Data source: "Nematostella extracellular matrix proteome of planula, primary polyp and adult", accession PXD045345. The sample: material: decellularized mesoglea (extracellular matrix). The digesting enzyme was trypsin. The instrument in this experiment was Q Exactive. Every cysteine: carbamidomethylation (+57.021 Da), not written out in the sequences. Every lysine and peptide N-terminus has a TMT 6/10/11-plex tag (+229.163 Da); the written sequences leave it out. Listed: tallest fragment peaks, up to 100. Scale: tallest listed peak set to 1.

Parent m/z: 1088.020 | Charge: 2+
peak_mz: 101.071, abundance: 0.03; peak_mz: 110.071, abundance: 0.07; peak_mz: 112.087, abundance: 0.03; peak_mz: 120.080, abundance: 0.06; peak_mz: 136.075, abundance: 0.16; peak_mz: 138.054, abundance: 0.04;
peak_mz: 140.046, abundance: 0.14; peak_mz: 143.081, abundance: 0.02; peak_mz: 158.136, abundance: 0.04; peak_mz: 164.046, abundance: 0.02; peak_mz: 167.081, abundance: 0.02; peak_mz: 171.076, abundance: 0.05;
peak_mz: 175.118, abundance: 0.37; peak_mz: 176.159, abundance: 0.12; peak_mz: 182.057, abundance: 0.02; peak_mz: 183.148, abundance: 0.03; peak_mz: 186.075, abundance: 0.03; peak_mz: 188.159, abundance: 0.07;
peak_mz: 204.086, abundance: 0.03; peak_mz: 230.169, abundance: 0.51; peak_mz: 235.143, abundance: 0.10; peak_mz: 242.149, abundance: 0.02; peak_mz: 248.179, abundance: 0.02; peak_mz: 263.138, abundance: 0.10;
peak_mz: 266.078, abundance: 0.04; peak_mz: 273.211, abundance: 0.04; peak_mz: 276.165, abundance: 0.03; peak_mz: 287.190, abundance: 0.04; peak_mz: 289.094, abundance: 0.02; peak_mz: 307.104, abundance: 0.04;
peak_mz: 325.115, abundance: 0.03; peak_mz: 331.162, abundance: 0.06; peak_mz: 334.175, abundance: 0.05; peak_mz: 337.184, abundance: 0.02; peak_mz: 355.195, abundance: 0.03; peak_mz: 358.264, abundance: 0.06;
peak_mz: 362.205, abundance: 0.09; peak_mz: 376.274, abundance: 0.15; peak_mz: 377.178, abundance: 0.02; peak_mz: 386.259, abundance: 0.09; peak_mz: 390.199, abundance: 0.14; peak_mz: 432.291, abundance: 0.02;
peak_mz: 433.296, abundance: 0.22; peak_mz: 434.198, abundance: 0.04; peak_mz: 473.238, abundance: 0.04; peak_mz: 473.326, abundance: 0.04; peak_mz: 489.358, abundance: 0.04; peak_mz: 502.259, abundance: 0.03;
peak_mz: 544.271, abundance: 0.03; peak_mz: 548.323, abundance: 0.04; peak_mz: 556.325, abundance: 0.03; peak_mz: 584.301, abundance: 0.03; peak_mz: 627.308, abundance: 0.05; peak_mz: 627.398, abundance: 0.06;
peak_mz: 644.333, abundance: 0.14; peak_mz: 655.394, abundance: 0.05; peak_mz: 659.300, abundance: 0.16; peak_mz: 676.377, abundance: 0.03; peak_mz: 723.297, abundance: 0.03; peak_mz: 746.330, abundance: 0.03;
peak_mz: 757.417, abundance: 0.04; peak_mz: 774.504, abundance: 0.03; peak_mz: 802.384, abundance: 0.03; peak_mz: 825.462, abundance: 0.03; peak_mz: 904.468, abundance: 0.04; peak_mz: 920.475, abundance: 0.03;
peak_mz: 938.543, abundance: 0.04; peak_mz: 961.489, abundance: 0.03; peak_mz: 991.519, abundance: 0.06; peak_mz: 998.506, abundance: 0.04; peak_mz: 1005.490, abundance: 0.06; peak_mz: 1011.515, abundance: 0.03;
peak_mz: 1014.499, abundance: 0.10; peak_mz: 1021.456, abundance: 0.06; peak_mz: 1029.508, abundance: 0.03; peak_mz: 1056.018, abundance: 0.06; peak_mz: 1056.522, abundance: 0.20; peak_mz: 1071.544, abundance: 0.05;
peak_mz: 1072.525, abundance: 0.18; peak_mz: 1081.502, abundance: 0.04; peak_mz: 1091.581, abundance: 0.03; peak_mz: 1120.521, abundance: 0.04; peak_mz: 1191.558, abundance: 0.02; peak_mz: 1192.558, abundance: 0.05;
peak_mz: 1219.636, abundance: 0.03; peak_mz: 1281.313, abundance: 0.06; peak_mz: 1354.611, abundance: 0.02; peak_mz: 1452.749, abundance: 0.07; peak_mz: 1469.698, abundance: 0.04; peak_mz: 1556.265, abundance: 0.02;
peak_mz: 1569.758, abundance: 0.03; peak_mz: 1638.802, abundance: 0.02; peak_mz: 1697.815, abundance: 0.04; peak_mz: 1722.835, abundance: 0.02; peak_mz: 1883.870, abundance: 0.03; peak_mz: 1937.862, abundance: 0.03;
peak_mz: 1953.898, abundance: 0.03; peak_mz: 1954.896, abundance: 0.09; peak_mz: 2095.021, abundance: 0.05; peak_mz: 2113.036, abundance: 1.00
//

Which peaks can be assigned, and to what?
[(175.12, "y1 +R"), (377.18, "y3 +SD"), (434.20, "y4 +G"), (644.33, "y6 +PL"), (757.42, "y7 +L"), (920.48, "y8 +Y"), (991.52, "y9 +A"), (1452.75, "y13"), (1638.80, "y15 +AD"), (390.20, "b1 +C"), (723.30, "b4 +M(ox)AD"), (627.31, "y6-NH3"), (473.24, "b2-CH4SO"), (544.27, "b3-CH4SO"), (659.30, "b4-CH4SO"), (746.33, "b5-CH4SO"), (1021.46, "b7-CH4SO"), (1120.52, "b8-CH4SO"), (1191.56, "b9-CH4SO"), (362.21, "a1"), (1056.02, "p-CH4SO^2"), (101.07, "immonium Q"), (112.09, "immonium R-NH3"), (120.08, "immonium F"), (136.08, "immonium Y"), (230.17, "intact tag")]

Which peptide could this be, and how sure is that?
1) CM(ox)ADSFQVAYLPLGSDR (prob. 99%)

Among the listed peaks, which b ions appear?
b1 and b4.

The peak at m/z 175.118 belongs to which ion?
m/z 175.118 is labelled y1, which refers to the last residue (R), charge 1+.

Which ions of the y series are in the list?
y1, y3, y4, y6, y7, y8, y9, y13 and y15.

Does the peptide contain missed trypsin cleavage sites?
No site was missed.